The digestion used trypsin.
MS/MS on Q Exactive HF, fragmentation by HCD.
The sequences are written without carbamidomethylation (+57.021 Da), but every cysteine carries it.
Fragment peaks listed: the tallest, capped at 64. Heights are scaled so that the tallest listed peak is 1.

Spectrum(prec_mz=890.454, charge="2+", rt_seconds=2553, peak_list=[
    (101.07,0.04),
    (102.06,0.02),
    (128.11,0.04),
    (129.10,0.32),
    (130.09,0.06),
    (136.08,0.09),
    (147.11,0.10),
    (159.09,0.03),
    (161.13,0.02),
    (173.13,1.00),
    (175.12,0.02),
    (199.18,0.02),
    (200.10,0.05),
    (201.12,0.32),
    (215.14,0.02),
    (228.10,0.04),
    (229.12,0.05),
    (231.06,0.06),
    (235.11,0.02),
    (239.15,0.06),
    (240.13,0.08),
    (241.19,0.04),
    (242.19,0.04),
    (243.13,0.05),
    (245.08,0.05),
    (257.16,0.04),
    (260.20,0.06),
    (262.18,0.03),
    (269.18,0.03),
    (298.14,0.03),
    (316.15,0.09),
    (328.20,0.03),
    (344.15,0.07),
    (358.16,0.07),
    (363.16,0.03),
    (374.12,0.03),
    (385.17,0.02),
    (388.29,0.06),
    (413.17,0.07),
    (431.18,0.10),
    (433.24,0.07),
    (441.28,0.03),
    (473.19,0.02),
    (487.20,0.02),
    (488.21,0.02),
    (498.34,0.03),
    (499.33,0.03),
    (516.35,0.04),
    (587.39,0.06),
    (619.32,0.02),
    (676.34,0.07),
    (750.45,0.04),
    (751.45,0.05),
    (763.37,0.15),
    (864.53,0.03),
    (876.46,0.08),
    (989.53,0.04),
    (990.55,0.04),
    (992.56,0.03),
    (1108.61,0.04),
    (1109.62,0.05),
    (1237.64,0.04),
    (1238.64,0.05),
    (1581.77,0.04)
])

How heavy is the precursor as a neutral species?
Subtract 1.00728 from the m/z and multiply the result by 2: 1778.893 Da.

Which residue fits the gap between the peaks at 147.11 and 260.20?
Measured gap 113.09 versus residue mass 113.08: a match to leucine or isoleucine (L/I).

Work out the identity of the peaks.
Imm-Q = 101.07, Imm-E = 102.06, y1-H2O = 129.10, y1-NH3 = 130.09, Imm-Y = 136.08, y1 = 147.11, a2 = 173.13, internal-AQ = 200.10, b2 = 201.12, internal-LE-CO = 215.14, internal-ID = 229.12, internal-DD = 231.06, internal-YA = 235.11, y2-H2O = 242.19, internal-LE = 243.13, internal-ED = 245.08, internal-QK = 257.16, y2 = 260.20, b3-H2O = 298.14, b3 = 316.15, internal-AQK = 328.20, internal-IDD = 344.15, internal-DLE = 358.16, internal-YAQ = 363.16, internal-EDE = 374.12, y3 = 388.29, b4-H2O = 413.17, b4 = 431.18, internal-AQKL = 441.28, internal-DDLE = 473.19, internal-LEDE = 487.20, y4-H2O = 498.34, y4-NH3 = 499.33, y4 = 516.35, y5 = 587.39, y6 = 750.45, y8 = 992.56

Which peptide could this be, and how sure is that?
SIDDLEDELYAQKLK (confidence 99%)

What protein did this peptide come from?
Tropomyosin alpha-1 chain (Tpm1, P58771), residues 252 to 266.

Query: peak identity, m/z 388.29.
The peak at m/z 388.29 belongs to y3, i.e. the last 3 residues (KLK), charge 1+.

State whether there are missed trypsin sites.
Number missed: 1, directly after K13.